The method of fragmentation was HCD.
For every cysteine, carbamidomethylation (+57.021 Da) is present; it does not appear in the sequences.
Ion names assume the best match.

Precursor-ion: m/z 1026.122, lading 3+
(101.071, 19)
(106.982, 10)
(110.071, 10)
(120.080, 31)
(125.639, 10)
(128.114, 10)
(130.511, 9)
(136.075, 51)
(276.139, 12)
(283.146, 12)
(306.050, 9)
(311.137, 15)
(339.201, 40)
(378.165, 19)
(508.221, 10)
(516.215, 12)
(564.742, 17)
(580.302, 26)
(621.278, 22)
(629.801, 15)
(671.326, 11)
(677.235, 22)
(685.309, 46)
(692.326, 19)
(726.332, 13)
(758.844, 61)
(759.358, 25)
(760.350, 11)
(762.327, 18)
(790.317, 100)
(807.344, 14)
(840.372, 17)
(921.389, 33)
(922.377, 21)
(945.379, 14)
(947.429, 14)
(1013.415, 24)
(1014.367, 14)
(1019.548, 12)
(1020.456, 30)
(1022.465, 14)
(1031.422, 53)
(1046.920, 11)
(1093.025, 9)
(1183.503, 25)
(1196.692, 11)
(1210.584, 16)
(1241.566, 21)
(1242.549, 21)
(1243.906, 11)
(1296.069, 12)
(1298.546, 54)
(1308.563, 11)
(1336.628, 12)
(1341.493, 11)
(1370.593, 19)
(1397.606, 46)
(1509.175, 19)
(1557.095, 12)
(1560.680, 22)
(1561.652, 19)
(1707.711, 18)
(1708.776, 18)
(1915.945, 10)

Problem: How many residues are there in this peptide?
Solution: Residue count: 26.

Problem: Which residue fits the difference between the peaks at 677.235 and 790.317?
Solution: Difference 113.082, in line with leucine or isoleucine (L/I) (residue mass 113.084).

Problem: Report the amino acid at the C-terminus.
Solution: The residue is tyrosine (Y).

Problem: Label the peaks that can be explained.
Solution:
  807.344 y7
  921.389 y8 +N
  1020.456 y9 +V
  1183.503 y10 +Y
  1298.546 y11 +D
  1397.606 y12 +V
  1560.680 y13 +Y
  677.235 b5
  790.317 b6 +I
  1031.422 b9 +PGS
  516.215 b9 2+
  564.742 b10 2+ +P
  1241.566 b11 +L
  621.278 b11 2+
  685.309 b12 2+ +Q
  758.844 b13 2+ +F
  840.372 b14 2+ +Y
  947.429 b16 2+ +VD
  1013.415 b9-H2O
  762.327 a6
  283.146 int(FY-CO)
  311.137 int(FY)
  339.201 int(PLQ)
  378.165 int(YVD)
  101.071 Imm-Q
  110.071 Imm-H
  120.080 Imm-F
  136.075 Imm-Y

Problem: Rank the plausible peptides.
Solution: YDNM[Oxidation]HIPGSPLQFYVDYVNCGHVTAY (confidence 99%)

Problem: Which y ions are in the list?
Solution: y7, y8, y9, y10, y11, y12 and y13.

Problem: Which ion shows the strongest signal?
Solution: At m/z 790.317: b6, corresponding to the first 6 residues (YDNMHI), charge 1+.

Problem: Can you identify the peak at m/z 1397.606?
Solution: m/z 1397.606 is labelled y12, which refers to the last 12 residues (VDYVNCGHVTAY), charge 1+.

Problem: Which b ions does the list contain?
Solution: b5, b6, b9, b10, b11, b12, b13, b14 and b16.